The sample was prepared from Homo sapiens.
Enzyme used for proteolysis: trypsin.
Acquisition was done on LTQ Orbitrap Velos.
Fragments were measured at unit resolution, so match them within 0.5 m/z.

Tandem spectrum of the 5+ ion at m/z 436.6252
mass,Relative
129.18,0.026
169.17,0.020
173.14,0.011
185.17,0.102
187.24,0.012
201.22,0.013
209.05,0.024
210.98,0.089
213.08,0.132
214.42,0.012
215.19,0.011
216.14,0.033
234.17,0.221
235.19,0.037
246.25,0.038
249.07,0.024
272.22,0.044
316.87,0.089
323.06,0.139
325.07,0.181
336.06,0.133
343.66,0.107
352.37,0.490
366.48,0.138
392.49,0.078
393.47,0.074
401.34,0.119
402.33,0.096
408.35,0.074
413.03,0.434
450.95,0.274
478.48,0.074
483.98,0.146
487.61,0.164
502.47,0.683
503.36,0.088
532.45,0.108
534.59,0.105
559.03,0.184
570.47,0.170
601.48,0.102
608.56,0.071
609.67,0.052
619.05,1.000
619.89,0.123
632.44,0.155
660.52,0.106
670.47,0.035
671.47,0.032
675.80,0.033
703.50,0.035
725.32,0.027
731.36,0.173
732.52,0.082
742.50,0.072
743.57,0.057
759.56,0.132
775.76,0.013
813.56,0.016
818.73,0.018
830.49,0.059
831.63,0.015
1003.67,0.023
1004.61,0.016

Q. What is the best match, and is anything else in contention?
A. C[Carbamidomethyl]LKDDVVLPALHFHQGDSK (0.99)

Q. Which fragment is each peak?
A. 619.05 (y11++) | 413.03 (y11+++) | 450.95 (y12+++) | 234.17 (y2) | 731.36 (b6) | 570.47 (y10++) | 632.44 (b5) | 483.98 (y13+++) | 366.48 (b6++) | 316.87 (b5++) | 732.52 (b6 M+1) | 478.48 (y8++) | 830.49 (b7) | 246.25 (a2) | 703.50 (a6) | 216.14 (y2-H2O) | 675.80 (y12++) | 725.32 (y13++) | 129.18 (y1-H2O) | 831.63 (b7 M+1)

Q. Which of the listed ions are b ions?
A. b5, b6 and b7.

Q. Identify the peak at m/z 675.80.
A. The m/z 675.80 peak is y12++, meaning the last 12 residues (LPALHFHQGDSK), charge 2+.

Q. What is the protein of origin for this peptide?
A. TBC1 domain family member 15 (TBC1D15, Q8TC07), residues 153 to 171.

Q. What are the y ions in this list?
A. y2, y8, y10, y11, y12 and y13.